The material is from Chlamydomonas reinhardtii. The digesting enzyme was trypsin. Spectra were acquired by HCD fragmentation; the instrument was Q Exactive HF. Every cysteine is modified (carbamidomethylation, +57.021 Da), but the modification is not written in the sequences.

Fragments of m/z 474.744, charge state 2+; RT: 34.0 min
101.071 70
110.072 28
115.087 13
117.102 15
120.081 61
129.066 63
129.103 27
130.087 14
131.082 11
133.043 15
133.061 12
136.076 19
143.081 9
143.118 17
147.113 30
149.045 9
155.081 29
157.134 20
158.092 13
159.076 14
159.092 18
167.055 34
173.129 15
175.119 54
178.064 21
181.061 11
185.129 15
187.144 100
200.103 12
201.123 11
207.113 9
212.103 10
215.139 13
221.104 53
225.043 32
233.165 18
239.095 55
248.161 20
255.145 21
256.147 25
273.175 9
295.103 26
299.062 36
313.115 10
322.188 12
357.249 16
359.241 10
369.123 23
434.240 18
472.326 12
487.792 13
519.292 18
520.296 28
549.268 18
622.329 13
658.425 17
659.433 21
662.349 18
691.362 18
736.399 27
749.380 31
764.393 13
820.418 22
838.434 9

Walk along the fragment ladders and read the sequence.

With m/z 474.744 and charge 2+, the precursor has a neutral mass of 947.473 Da.

y ladder (C-terminus first), start = water + proton (19.018):
y1 147.113: +128.095 = K
y2 248.161: +101.048 = T
y3 434.240: +186.079 = W
y4 549.268: +115.028 = D
y5 662.349: +113.081 = L/I
y6 749.380: +87.031 = S
y7 820.418: +71.038 = A
MH+ minus the last y ion: 128.06 = a gap that fits Q, or A + G (order open)

b series read N-terminus first; origin at a proton (1.007):
b(n) 129.066: +128.059 = a gap that fits Q, or A + G (order open)
b(n) 200.103: +71.037 = A

That gives <gap 128.059>ASLDWTK; these steps do not settle the rest. Mass does not tell L from I, so L stands for either.

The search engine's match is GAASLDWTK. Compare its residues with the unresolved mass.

Gap 128.059 -> GA (128.059)
Whole peptide: calculated 947.471 Da, measured 947.473.

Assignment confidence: near certain, 99%
Marked peaks: a(2) (101.071), b(2) (129.066), y(1)-H2O (129.103), y(1)-NH3 (130.087), y(1) (147.113), imm(W) (159.092), b(3) (200.103), y(2) (248.161), y(3) (434.240), y(4) (549.268), y(5) (662.349), y(6) (749.380), y(7) (820.418)